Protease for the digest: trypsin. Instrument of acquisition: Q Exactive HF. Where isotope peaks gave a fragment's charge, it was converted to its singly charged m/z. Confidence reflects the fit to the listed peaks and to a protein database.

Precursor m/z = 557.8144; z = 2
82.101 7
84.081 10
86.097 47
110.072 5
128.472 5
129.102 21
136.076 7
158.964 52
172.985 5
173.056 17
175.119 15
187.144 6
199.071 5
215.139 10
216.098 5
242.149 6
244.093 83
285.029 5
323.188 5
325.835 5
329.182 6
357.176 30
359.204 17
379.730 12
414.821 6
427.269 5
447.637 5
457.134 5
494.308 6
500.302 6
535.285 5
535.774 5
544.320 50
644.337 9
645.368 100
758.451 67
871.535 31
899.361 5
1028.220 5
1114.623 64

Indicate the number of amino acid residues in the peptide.
11 residues in total.

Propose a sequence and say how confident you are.
DGALLTGKPSR, probability 99%

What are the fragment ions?
84.081 immonium K-NH3 | 86.097 immonium L/I | 173.056 b2 | 175.119 y1 | 187.144 int LT-CO | 215.139 int LT | 216.098 a3 | 242.149 int GAL | 244.093 b3 | 323.188 y6^2 | 329.182 a4 | 357.176 b4 | 359.204 y3 | 379.730 y7^2 | 427.269 y8-H2O^2 | 500.302 y10^2 | 544.320 y5 | 645.368 y6 | 758.451 y7 | 871.535 y8 | 1114.623 precursor

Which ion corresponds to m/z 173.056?
The peak at m/z 173.056 is b2: the first 2 residues (DG), charge 1+.

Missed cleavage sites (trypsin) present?
None present.

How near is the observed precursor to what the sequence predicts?
Calculated m/z 557.8144 implies an error of 0.0 ppm.